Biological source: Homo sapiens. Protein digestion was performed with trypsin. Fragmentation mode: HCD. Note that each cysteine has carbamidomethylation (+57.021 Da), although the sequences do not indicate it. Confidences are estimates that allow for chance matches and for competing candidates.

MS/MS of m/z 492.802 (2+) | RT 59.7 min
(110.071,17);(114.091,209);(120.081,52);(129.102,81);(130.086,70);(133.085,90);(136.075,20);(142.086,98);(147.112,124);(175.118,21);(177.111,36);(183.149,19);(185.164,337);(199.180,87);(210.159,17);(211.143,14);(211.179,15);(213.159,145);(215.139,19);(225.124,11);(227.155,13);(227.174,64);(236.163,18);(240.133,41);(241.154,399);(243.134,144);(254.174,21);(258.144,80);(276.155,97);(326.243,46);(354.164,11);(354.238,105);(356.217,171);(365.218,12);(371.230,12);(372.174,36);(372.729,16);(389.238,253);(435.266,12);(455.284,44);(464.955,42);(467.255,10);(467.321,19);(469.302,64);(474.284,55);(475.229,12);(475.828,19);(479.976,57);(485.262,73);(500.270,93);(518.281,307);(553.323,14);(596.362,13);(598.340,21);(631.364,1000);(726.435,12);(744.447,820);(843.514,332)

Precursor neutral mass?
983.589 Da, i.e. (m/z − 1.00728) × 2.

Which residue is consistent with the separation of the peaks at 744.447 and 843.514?
Taking the difference yields 99.067, in agreement with valine (V), residue mass 99.068.

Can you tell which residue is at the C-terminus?
K, lysine.

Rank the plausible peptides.
[Acetyl]-VVLLELEK
Estimated confidence: secure

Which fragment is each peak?
114.091 [a1], 129.102 [y1-H2O], 130.086 [y1-NH3], 142.086 [b1], 147.112 [y1], 199.180 [int. LL-CO], 213.159 [a2], 215.139 [int. LE-CO], 225.124 [int. LE-H2O], 227.174 [int. LL], 241.154 [b2], 243.134 [int. LE], 258.144 [y2-H2O], 276.155 [y2], 326.243 [a3], 354.164 [int. ELE-H2O], 354.238 [b3], 356.217 [int. LLE], 371.230 [y3-H2O], 372.174 [int. ELE], 372.729 [y6++], 389.238 [y3], 455.284 [int. VLLE], 467.321 [b4], 469.302 [int. LLEL], 485.262 [int. LELE], 500.270 [y4-H2O], 518.281 [y4], 596.362 [b5], 631.364 [y5], 726.435 [y6-H2O], 744.447 [y6], 843.514 [y7]

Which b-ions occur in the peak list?
b1, b2, b3, b4 and b5.

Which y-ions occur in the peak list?
y1, y2, y3, y4, y5, y6 and y7.

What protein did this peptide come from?
Interleukin-1 receptor type 1 (IL1R1, P14778), residues 485 to 492.